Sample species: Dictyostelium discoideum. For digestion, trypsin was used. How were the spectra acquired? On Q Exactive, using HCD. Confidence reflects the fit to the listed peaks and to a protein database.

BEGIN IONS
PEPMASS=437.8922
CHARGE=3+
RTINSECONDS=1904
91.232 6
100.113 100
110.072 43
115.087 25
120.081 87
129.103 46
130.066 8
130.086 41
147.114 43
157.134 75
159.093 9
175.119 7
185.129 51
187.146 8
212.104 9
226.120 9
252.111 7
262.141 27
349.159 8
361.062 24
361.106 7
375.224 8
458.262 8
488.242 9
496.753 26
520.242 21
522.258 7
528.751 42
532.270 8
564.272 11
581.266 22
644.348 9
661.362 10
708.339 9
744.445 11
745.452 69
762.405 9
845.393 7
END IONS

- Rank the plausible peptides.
  LAAPNHWM[Oxidation]LDK
Estimated confidence: almost certain
Runners-up: n/a

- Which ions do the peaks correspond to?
  * 110.072 = imm H
* 129.103 = y1-H2O+
* 130.086 = y1-NH3+
* 147.114 = y1+
* 157.134 = a2+
* 159.093 = imm W
* 185.129 = b2+
* 212.104 = internal-PN
* 252.111 = internal-NH
* 262.141 = y2+
* 375.224 = y3+
* 458.262 = y4-CH4SO+
* 496.753 = y8-CH4SO++
* 520.242 = y8-NH3++
* 522.258 = y4+
* 528.751 = y8++
* 532.270 = y9-CH4SO++
* 564.272 = y9++
* 708.339 = y5+
* 845.393 = y6+

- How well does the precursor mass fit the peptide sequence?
  theoretical_mz=437.8887; error=+8.1 ppm.

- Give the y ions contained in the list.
  y1, y2, y3, y4, y5, y6, y8 and y9.

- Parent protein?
  Small ribosomal subunit protein eS4 (rps4, P51405), residues 12 to 22.

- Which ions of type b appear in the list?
  b2.